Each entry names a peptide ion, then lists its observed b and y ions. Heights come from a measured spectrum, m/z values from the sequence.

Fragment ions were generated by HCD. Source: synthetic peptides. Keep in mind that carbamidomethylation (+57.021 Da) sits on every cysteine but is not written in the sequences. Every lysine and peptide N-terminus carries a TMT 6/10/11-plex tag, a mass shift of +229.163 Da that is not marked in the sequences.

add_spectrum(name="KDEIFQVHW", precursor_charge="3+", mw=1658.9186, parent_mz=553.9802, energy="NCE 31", mz=[205.10, 342.16, 351.73, 416.25, 441.22, 472.79, 546.33, 610.36, 659.89, 728.42, 1091.65, 1219.71, 1318.78], rel_int=[3, 16, 9, 5, 1, 10, 23, 100, 64, 4, 3, 3, 2], label=["y1", "y2", "b2++", "b3++", "y3", "b4++", "b5++", "b6++", "b7++", "b8++", "b5", "b6", "b7"])

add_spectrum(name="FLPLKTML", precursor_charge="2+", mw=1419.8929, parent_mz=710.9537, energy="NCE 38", mz=[377.24, 466.30, 490.32, 529.36, 579.89, 587.38, 645.41, 700.46, 721.45, 834.53, 931.58, 1044.67], rel_int=[100, 3, 74, 21, 22, 4, 13, 8, 15, 5, 61, 14], label=["b1", "y6++", "b2", "b5++", "b6++", "b3", "b7++", "b4", "y4", "y5", "y6", "y7"])

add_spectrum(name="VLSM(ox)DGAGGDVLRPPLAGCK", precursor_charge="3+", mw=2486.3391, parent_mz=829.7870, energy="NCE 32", mz=[329.24, 376.28, 442.32, 486.28, 529.35, 536.31, 564.33, 593.33, 620.87, 664.36, 670.41, 676.39, 727.92, 756.43, 758.90, 777.45, 784.94, 791.42, 848.97, 874.50, 906.49, 919.48, 948.02, 971.55, 976.50, 980.00, 1023.52, 1080.06, 1148.55], rel_int=[44, 41, 26, 26, 11, 4, 4, 7, 4, 6, 97, 3, 10, 4, 29, 5, 11, 26, 100, 7, 16, 6, 13, 56, 3, 4, 13, 18, 16], label=["b1", "y1", "b2", "y7++", "b3", "y2", "y8++", "y3", "y9++", "y4", "y10++", "b4", "y11++", "y12++", "b13++", "y5", "y13++", "b5", "y15++", "y6", "y16++", "b7", "b17++", "y7", "b8", "y17++", "y18++", "y19++", "b10"])